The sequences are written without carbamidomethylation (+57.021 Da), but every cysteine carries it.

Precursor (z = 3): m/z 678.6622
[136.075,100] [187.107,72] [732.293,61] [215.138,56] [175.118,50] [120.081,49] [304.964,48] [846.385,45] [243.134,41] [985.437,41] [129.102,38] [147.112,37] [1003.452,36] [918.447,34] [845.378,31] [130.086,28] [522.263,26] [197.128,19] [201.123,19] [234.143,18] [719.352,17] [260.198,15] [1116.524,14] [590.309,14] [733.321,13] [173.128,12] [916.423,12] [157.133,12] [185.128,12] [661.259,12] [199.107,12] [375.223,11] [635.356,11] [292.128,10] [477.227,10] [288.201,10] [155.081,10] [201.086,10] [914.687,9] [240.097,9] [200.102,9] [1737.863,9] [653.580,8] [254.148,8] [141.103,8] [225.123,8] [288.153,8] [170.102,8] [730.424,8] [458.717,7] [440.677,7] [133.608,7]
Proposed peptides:
- DRMEEALASLAQELQDSK (confidence 99%)
PTMs: none
Theoretical neutral mass: 2032.9735 Da
Precursor error: -4.3 ppm
Bond coverage: 11 of 17
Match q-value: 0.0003
Protein: FYVE and coiled-coil domain-containing protein 1 (Fyco1, Q8VDC1)
Residues: 879-896
Protein's organism: Mus musculus
Neutral mass: 2032.965 Da
Order not fixed by the main ion series: D1-E5, A11-Q12, Q15-D16
Interpreted peaks:
mz,ion
147.112,y1+
234.143,y2+
477.227,y4+
590.309,y5+
719.352,y6+
918.447,y8+
661.259,b5+
732.293,b6+
845.378,b7+
916.423,b8+
458.717,b8++
1003.452,b9+
1116.524,b10+
129.102,y1-H2O+
130.086,y1-NH3+
985.437,b9-H2O+

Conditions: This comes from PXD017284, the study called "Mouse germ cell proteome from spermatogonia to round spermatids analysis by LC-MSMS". Species: Mus musculus. The sample: material: male germ cells; fraction: fraction 2. The proteins had been digested by trypsin. Acquired on Q Exactive HF with HCD.